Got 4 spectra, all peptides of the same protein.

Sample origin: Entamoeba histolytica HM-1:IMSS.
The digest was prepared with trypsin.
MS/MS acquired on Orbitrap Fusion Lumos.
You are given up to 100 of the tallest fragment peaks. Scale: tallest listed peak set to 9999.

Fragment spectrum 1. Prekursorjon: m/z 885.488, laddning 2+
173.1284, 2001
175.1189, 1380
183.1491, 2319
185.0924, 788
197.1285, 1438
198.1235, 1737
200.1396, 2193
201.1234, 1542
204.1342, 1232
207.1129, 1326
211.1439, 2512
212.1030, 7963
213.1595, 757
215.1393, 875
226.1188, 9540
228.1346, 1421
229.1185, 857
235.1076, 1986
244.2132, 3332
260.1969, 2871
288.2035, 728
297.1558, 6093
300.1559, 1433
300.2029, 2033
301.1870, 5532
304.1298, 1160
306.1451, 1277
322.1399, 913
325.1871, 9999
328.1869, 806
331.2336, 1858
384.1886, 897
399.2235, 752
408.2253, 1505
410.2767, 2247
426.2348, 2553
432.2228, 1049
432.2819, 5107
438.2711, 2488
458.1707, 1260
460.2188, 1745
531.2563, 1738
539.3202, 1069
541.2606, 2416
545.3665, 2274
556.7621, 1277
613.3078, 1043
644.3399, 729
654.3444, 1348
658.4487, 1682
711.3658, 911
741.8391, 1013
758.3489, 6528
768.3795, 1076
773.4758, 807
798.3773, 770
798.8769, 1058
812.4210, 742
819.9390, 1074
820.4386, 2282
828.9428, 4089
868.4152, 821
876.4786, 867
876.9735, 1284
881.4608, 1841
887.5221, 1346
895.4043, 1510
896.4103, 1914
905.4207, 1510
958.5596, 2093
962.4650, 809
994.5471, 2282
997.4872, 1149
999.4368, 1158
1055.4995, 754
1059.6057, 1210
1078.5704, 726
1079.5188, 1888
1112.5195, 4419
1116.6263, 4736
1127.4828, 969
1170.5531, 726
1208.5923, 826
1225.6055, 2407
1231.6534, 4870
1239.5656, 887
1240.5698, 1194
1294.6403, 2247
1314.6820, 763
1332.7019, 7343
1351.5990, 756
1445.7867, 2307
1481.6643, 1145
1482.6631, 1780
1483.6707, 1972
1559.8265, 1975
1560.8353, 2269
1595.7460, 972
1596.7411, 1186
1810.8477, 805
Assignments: b3 at 325.19; y13 at 1332.70; y4 at 432.28; y12 at 1231.65; y11 at 1116.63; b11 at 1112.52; y16²⁺ at 828.94; y2 at 260.20; b2 at 211.14; b4 at 438.27; internal-PNLTD at 541.26; b12 at 1225.61; a2 at 183.15; y14 at 1445.79; y5 at 545.37; y15 isotope at 1560.84; a4 at 410.28; y9 at 958.56; y15 at 1559.83; y3 at 331.23; y6 at 658.45; b6 at 654.34; y8 at 887.52; parent-NH3²⁺ at 876.97; y10 at 1059.61; b10 at 997.49; y16-H2O²⁺ at 819.94; b5 at 539.32; b7 at 711.37; parent-H2O²⁺ at 876.48; y7 at 773.48; y13-H2O at 1314.68; b8 at 812.42
Proposed peptide: IPNLTDGTANDIITAIK, near certain, 99%
Likely also present: LSPQAYAIDVLNQC(+57.02)ALHPEAC(+57.02)PGK, 3+, precursor 884.77. Ions: b2 at 201.12; y2 at 204.13; y3 at 301.19; b4 at 426.23; y7 at 758.35; y8 at 895.40; y11 at 1239.57; y13 at 1481.66

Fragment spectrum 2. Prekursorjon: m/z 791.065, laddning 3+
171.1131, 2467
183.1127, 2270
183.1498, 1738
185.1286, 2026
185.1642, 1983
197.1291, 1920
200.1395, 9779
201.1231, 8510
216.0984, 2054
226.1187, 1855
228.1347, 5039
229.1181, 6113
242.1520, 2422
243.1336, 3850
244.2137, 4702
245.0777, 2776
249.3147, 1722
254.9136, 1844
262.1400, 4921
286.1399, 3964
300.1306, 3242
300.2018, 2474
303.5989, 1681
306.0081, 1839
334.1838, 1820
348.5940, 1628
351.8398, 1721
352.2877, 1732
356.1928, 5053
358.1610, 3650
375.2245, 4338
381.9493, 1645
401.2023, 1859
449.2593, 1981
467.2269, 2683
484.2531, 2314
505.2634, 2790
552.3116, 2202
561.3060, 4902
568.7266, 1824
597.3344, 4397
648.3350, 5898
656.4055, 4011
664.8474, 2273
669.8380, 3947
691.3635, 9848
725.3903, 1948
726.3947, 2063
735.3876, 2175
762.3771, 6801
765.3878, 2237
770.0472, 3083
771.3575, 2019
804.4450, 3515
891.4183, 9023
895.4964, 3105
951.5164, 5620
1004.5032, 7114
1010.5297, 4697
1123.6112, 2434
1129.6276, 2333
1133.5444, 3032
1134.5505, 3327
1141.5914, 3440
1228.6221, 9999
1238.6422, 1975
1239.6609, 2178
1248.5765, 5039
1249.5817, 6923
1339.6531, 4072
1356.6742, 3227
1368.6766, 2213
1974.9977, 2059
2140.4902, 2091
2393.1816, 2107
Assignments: y7 at 891.42; y8 at 1004.50; y10 isotope at 1249.58; y6 at 762.38; y5 at 648.34; b4 at 356.19; y10 at 1248.58; y2 at 262.14; y4 at 561.31; b10 at 1010.53; b6 at 597.33; y3 at 375.22; internal-GID at 286.14; internal-IDE at 358.16; y9 isotope at 1134.55; internal-GNQ at 300.13; b9 at 895.50; y9 at 1133.54; b5-NH3 at 467.23; b11 at 1123.61; b3 at 242.15; b5 at 484.25; b8-NH3 at 765.39; b2 at 185.13; b12 at 1238.64; b7 at 725.39
Proposed peptide: AIGNQIQGIDIDEIENSWLDK, near certain, 99%

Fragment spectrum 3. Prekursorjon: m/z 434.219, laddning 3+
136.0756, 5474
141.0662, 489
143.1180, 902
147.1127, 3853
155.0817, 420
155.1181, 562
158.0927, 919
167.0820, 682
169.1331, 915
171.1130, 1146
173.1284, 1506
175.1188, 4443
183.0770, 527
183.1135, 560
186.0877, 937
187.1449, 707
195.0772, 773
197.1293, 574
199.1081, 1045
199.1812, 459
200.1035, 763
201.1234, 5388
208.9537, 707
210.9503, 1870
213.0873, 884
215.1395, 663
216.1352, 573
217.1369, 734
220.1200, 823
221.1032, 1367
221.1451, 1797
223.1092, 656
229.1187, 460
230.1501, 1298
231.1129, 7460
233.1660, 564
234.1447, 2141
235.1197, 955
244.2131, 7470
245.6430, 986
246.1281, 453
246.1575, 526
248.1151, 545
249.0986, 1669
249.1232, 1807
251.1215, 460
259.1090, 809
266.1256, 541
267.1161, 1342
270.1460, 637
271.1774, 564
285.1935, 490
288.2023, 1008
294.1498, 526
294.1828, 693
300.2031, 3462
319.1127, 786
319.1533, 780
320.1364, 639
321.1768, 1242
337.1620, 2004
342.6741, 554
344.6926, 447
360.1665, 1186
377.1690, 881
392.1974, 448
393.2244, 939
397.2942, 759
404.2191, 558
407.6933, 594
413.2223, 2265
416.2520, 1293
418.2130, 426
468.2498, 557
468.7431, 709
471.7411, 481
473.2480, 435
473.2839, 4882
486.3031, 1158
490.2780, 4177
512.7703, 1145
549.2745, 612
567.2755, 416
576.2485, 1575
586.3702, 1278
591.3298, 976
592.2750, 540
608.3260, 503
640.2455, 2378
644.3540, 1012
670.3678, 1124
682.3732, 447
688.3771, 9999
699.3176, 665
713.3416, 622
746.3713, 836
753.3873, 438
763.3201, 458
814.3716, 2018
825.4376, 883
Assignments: y6 at 688.38; y1 at 175.12; y4 at 490.28; y7²⁺ at 413.22; internal-AQH at 337.16; a2 at 249.12; y9²⁺ at 512.77; y6-H2O at 670.37; y4²⁺ at 245.64; y5 at 591.33; y3 at 393.22; y1-NH3 at 158.09; y7 at 825.44; b2-H2O at 259.11; y8-NH3²⁺ at 468.74; y7-H2O²⁺ at 404.22; y8-H2O²⁺ at 468.25; y2 at 246.16; y6²⁺ at 344.69; y4-NH3 at 473.25
Proposed peptide: EFAQHPTPFAR, near certain, 99%

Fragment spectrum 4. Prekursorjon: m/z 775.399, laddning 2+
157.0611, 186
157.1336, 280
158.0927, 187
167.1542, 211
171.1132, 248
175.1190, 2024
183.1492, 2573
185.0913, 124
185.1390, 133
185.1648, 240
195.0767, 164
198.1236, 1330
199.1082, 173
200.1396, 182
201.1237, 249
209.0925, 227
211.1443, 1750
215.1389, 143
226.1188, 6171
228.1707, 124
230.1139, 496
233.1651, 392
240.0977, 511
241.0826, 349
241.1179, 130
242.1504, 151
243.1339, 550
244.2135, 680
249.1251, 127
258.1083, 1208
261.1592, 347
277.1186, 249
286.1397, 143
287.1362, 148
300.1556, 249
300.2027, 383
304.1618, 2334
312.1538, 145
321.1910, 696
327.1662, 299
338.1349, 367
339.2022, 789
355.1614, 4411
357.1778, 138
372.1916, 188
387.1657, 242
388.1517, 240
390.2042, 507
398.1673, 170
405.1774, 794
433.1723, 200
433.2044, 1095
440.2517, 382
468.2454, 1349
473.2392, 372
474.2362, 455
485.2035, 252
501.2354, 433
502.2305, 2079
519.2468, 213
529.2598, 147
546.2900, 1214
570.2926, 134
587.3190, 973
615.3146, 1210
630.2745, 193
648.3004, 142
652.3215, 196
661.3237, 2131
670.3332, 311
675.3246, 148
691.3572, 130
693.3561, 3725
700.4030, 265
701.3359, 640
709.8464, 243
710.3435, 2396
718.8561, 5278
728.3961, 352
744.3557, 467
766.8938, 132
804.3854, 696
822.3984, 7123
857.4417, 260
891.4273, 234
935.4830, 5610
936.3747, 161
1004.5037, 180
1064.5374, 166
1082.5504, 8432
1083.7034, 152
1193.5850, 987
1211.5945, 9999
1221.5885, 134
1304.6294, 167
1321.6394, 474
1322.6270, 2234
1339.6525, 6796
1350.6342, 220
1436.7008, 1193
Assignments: y9 at 1211.59; y8 at 1082.55; y6 at 822.40; y10 at 1339.65; internal-PQ at 226.12; y7 at 935.48; y11²⁺ at 718.86; internal-PQE at 355.16; y5 at 693.36; a2 at 183.15; y11-NH3²⁺ at 710.34; y2 at 304.16; y10-NH3 at 1322.63; y10-H2O²⁺ at 661.32; internal-PQEF at 502.23; y1 at 175.12; b2 at 211.14; b4 at 468.25; internal-PQ-CO at 198.12; y4 at 546.29; b5 at 615.31; internal-QE at 258.11; y11 at 1436.70; y3 at 433.20; y9-H2O at 1193.59; a5 at 587.32; internal-QEF at 405.18; b3 at 339.20; b3-H2O at 321.19; y6-H2O at 804.39; internal-IE at 243.13; internal-QE-H2O at 240.10; internal-EFI at 390.20; internal-QE-CO at 230.11; y10-H2O at 1321.64; internal-PQEFIE at 744.36; internal-FI-CO at 233.17; a4 at 440.25; b6 at 728.40; internal-FI at 261.16; y10²⁺ at 670.33; a6 at 700.40; b7 at 857.44; internal-EF at 277.12; y11-H2O²⁺ at 709.85; internal-QEF-H2O at 387.17; internal-EFIE at 519.25; internal-EFI-H2O at 372.19; y1-NH3 at 158.09; b8 at 1004.50; y8-H2O at 1064.54; y2-NH3 at 287.14; y4-NH3 at 529.26; internal-IE-CO at 215.14; internal-EF-CO at 249.13
Proposed peptide: LPQEFIEFLEER, near certain, 99%

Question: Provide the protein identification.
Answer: Pep3/Vps18 beta-propeller domain-containing protein (EHI_040650, C4M5P4).

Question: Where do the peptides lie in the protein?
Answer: AIGNQIQGIDIDEIENSWLDK (345-365), IPNLTDGTANDIITAIK (450-466), LPQEFIEFLEER (861-872), EFAQHPTPFAR (1166-1176).

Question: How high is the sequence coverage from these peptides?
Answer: They cover 5% of the protein, 61 of its 1225 residues.